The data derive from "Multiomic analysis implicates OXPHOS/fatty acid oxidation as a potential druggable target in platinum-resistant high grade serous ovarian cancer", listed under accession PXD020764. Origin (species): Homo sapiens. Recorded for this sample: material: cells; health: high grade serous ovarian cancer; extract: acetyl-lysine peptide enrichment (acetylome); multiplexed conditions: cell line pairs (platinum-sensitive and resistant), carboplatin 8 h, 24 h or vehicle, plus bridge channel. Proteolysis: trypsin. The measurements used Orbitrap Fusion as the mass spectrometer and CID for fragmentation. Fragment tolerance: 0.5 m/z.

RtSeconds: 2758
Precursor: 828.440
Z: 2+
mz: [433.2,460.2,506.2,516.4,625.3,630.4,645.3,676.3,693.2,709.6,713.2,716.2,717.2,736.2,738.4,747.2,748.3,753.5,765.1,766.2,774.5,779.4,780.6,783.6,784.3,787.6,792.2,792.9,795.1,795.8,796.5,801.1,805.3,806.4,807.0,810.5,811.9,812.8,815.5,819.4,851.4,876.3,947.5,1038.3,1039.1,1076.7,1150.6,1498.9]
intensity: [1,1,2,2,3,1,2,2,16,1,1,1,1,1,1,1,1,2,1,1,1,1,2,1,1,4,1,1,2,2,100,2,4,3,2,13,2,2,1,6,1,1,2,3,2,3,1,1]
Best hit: (tmt)-FEK(ac)EAAEM(ox)GK(tmt)
Conf.: 90%
Mods: a TMT 6/10/11-plex tag on the N-terminus, acetylation on K3, oxidation on M8 and a TMT 6/10/11-plex tag on K10 | Bond coverage: 2 of 9 | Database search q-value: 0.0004 | Measured neutral mass: 1654.865 Da | Stretches of unproven order: F1-E4, A5-E7, M8-K10
Annotated peaks: 805.3 is b4+, 1076.7 is b7+, 787.6 is b4-H2O+, 819.4 is precursor-H2O++